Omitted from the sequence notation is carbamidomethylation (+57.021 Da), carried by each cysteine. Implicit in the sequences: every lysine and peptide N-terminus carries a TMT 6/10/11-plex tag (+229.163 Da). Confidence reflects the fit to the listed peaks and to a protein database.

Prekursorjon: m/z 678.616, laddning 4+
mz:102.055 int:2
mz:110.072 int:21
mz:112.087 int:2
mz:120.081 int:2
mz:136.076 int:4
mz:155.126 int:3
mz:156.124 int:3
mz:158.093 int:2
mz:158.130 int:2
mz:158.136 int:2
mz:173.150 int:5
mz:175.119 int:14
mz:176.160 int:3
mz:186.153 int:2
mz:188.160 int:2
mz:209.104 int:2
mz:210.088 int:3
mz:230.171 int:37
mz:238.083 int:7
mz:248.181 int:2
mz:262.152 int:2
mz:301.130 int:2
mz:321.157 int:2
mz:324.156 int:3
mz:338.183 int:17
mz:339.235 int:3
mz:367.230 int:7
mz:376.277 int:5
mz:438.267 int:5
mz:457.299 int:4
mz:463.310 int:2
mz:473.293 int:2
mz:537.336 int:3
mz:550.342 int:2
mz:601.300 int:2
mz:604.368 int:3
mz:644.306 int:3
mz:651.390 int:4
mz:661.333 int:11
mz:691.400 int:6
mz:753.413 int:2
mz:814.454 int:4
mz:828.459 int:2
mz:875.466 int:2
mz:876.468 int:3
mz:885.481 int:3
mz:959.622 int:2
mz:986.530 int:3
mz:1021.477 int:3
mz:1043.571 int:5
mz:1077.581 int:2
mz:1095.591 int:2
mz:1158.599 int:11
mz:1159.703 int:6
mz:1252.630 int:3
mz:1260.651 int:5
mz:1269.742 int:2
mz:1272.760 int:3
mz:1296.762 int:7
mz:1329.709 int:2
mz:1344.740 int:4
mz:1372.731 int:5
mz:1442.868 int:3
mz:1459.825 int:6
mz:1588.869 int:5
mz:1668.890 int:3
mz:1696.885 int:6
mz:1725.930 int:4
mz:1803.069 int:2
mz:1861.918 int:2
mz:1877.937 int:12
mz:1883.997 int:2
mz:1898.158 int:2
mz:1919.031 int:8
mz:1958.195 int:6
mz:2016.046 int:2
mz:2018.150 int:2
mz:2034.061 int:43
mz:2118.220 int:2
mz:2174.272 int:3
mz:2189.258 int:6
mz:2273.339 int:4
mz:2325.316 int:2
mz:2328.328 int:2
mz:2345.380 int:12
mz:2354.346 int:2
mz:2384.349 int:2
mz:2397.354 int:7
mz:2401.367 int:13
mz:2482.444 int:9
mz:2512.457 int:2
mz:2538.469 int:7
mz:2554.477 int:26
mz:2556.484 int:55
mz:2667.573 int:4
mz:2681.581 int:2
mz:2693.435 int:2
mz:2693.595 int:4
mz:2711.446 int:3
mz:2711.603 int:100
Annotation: y1 +R (175.119) | y6 (959.622) | y8 +AE (1159.703) | y9 +H (1296.762) | y10 +Y (1459.825) | y11 +E (1588.869) | y12 +H (1725.930) | y14 +GT (1883.997) | b2 +LN (457.299) | b3 +F (604.368) | b4 +S (691.400) | b5 +H (828.459) | b6 +G (885.481) | b7 +T (986.530) | b9 +HE (1252.630) | y1-NH3 (158.093) | b18-NH3++ (1260.651) | p (2711.446) | imm E (102.055) | imm H (110.072) | imm R-NH3 (112.087) | imm F (120.081) | imm Y (136.076) | tag ion (230.171)
Ranked matches:
#1 LNFSHGTHEYHAETIKNVR [99%]
Mods: only the fixed ones; Formula: C115[13C]8H189N33[15N]2O34; Share of listed intensity explained: 22%; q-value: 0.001; Organism: Homo sapiens; Precursor neutral mass: 2710.435 Da; Stretches of unproven order: L1-N2, A12-E13, T14-V18

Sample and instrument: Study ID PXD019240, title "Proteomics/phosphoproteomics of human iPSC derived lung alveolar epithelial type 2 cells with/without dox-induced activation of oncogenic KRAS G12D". Source organism: Homo sapiens. Recorded for this sample: strain: iPSC line with NKX2-1 GFP and SFTPC tdTomato reporters; material: iPSC-derived alveolar epithelial type 2 cells; genotype: doxycycline-inducible KRAS G12D in AAVS1; extract: whole proteome; tmt mix: doxycycline vs vehicle. The proteins were cleaved with trypsin. Mass spectrometer used: Q Exactive HF-X. Peaks come from MaxQuant's processed lists, in which most multiply charged fragments are given as 1+.